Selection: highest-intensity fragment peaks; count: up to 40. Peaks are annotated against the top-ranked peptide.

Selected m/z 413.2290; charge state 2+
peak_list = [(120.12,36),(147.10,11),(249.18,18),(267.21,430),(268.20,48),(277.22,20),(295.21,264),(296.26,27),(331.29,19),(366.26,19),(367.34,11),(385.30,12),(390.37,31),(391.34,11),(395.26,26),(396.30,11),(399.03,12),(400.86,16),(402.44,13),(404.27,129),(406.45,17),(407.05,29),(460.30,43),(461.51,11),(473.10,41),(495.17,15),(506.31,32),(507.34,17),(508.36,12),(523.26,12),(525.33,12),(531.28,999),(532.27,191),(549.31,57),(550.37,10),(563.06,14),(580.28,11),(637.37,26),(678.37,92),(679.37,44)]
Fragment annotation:
* 460.30 = y(4)
* 531.28 = y(5)
* 678.37 = y(6)
* 295.21 = b(2)
* 679.37 = b(6)
* 277.22 = b(2)-H2O
* 267.21 = a(2)
* 404.27 = parent-H2O^2
* 532.27 = y(5) iso1
Best candidate: FFAEIAK
Chance of being right: 0.99
Error: +0.3 ppm
Explained intensity: 78%
Backbone bonds with an ion: 4 of 6
Observed mass: 824.443 Da

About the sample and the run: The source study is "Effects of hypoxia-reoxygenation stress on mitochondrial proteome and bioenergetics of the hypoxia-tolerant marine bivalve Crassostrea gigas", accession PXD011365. Species sampled: Magallana gigas. Conditions of this sample: material: gill mitochondria; extract: phosphoprotein-enriched mitochondrial proteins. Digestion was done with trypsin. Fragment masses are of low resolution, good to about 0.5 m/z.